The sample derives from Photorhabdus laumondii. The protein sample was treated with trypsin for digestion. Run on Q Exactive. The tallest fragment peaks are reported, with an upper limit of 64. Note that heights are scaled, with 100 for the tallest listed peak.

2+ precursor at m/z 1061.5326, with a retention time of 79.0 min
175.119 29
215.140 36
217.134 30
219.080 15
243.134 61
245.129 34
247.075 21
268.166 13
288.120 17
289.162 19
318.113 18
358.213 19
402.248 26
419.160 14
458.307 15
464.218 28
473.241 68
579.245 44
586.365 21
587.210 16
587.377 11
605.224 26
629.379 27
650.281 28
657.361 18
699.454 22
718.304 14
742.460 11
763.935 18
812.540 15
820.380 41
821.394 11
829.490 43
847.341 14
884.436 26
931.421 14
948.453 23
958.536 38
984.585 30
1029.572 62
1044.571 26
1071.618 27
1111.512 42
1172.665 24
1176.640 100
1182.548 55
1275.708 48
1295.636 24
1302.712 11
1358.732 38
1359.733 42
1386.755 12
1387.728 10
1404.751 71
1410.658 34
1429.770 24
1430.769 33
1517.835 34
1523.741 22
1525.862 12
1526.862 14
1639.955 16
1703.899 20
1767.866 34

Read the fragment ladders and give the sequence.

Precursor record: m/z 1061.5326 | charge 2+ | neutral mass 2121.051 Da.

The y series goes from the C-terminus, and its starting value is water plus a proton (19.018):
y1 175.119: +156.101 = R
y2 289.162: +114.043 = N
y3 402.248: +113.086 = L/I
y5 629.379: +227.131 = a gap that could be A + R, or L/I + N, or Q + V
y6 742.460: +113.081 = L/I
y7 829.490: +87.030 = S
y8 958.536: +129.046 = E
y9 1029.572: +71.036 = A
y10 1176.640: +147.068 = F
y11 1275.708: +99.068 = V
y12 1404.751: +129.043 = E
y13 1517.835: +113.084 = L/I
y 1703.899: +186.064 = a gap that could be W, or A + D, or E + G
Last y -> MH+ (whole peptide): 418.16 = unidentified residues

Here is the b series, read from the N-terminus and starting from a proton (1.007):
b2 247.075: +246.068 = a gap that could be D + M
b3 318.113: +71.038 = A
b4 419.160: +101.047 = T
b 605.224: +186.064 = a gap that could be W, or A + D, or E + G
b 718.304: +113.080 = L/I

These singly charged ions give only part of the sequence: <246.068>AT<186.064>LEVFAESL<227.131>LNR. Each L may be isoleucine.

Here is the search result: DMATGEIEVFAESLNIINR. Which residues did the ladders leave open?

- DM: calculated 246.067, observed 246.068
- GE: calculated 186.064, observed 186.064
- NI: calculated 227.127, observed 227.131
Whole peptide: calculated 2121.041 Da, measured 2121.051.

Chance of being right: 99%
Ion assignments: 175.119 y(1), 289.162 y(2), 402.248 y(3), 629.379 y(5), 742.460 y(6), 829.490 y(7), 958.536 y(8), 1029.572 y(9), 1176.640 y(10), 1275.708 y(11), 1404.751 y(12), 1517.835 y(13), 1703.899 y(15), 247.075 b(2), 318.113 b(3), 419.160 b(4), 605.224 b(6), 718.304 b(7), 1387.728 y(12)-NH3, 587.210 b(6)-H2O, 219.080 a(2), 288.120 int(TGE)
Probably mixed in: ELLPFLDIAYQGLADGMEK (2+, m/z 1062.04): 243.134 b(2), 464.218 y(4), 579.245 y(5), 650.281 y(6), 820.380 y(8), 948.453 y(9), 1111.512 y(10), 1182.548 y(11), 1295.636 y(12), 1410.658 y(13), 1523.741 y(14), 1767.866 y(16)